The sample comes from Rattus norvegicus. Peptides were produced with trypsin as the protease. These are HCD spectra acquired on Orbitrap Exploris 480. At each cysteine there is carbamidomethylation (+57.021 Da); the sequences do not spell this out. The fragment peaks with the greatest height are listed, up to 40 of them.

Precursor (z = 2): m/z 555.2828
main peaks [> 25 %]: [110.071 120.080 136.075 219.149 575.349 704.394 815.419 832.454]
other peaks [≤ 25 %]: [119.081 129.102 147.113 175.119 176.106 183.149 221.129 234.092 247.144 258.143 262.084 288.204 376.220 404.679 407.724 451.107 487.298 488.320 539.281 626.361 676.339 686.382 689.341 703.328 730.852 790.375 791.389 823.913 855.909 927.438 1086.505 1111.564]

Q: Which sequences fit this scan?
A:
* GGYQESSLLR [firm, 99%]

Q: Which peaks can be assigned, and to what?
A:
136.075 immonium Y
175.119 y1
288.204 y2
407.724 y7-H2O²⁺
488.320 y4
575.349 y5
686.382 y6-H2O
704.394 y6
815.419 y7-NH3
832.454 y7

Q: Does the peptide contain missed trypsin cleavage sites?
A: Missed sites: 0.

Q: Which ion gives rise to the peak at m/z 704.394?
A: The ion y6 accounts for m/z 704.394: the last 6 residues (ESSLLR), charge 1+.

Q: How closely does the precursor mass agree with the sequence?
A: The calculated m/z comes out at 555.2829, for an error of -0.2 ppm.

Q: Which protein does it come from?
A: Galactosylgalactosylxylosylprotein 3-beta-glucuronosyltransferase 1 (B3gat1, O35789), residues 280 to 289.